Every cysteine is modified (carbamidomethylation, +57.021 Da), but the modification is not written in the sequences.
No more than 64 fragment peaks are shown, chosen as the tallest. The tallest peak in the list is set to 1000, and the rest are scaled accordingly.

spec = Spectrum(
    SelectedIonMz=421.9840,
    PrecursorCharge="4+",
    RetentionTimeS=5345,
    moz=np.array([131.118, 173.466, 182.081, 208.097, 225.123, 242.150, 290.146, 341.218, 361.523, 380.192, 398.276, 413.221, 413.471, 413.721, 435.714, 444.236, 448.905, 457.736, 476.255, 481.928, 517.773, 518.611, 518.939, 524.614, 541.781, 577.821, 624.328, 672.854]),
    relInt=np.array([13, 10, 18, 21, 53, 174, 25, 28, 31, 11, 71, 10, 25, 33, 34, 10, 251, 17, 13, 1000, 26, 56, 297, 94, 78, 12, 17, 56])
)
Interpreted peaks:
mz,ion
290.15,y2 +DR
380.19,y6^2
444.24,y7^2 +K
517.77,y8^2 +F
624.33,y10^2 +NV
672.85,y11^2 +P
448.91,y11^3
481.93,y12^3 +V
524.61,y13^3 +Q
242.15,b2 +LQ
341.22,b3 +V
225.12,b2-17
ID: LQVPNVFKPTRDDR (prob. 0.99)
Mods: none; Formula: C74H121N23O22; Monoisotopic mass: 1683.9057 Da; Backbone bonds with an ion: 8 of 13; Taxon: Mus musculus; Measured neutral mass: 1683.907 Da; Residues whose order the peaks leave open: N5-V6, P9-D12, D13-R14

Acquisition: The origin of the sample is Mus musculus. The sample: run type: fraction series; strain: C57BL/6; material: hippocampus; extract: synaptosome fraction; treatment: DSSO cross-linking; fraction: SCX fraction 19. Protein digestion was performed with trypsin. Spectra were recorded on LTQ Orbitrap Elite using CID fragmentation.